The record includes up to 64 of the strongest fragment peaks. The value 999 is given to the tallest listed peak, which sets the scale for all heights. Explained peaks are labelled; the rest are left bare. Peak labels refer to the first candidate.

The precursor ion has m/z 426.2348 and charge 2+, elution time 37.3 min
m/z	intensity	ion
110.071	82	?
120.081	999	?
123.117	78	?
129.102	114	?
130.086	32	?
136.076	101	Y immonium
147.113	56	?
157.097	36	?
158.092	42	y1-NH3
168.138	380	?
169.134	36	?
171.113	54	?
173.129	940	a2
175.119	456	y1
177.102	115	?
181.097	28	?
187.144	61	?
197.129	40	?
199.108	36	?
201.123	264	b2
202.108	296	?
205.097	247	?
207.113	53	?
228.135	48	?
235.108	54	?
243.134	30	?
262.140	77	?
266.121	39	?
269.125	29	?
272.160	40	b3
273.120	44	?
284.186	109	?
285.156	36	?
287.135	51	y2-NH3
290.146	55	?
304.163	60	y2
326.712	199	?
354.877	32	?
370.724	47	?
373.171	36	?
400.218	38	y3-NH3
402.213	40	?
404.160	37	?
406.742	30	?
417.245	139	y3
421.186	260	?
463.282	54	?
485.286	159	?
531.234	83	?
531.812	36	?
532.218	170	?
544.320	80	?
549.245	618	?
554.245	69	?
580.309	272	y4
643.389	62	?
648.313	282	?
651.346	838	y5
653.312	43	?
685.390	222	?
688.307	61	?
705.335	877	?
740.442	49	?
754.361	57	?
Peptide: SLAYIER, 99%
Modifications: none
Elemental formula: C38H62N10O12
Calculated monoisotopic mass: 850.4549 Da
Precursor mass error: +0.2 ppm
Bonds covered: 5 of 6
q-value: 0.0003
From protein: MORC family CW-type zinc finger protein 3 (Morc3, F7BJB9)
Further peaks fit a co-eluting peptide: FGVQMDR [z=2] - b2 (205.097), y2 (290.146), y3 (421.186), y4 (549.245), y5 (648.313), y6 (705.335)

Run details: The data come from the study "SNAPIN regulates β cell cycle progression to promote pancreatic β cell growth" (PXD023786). Organism: Mus musculus. The sample: strain: Min6; material: pancreatic beta cell line cells; treatment: anti-Flag pull-down; extract: Flag immunoprecipitation eluate. Enzymatic digestion was performed using trypsin. Instrument: Orbitrap Fusion Lumos; fragmentation: HCD.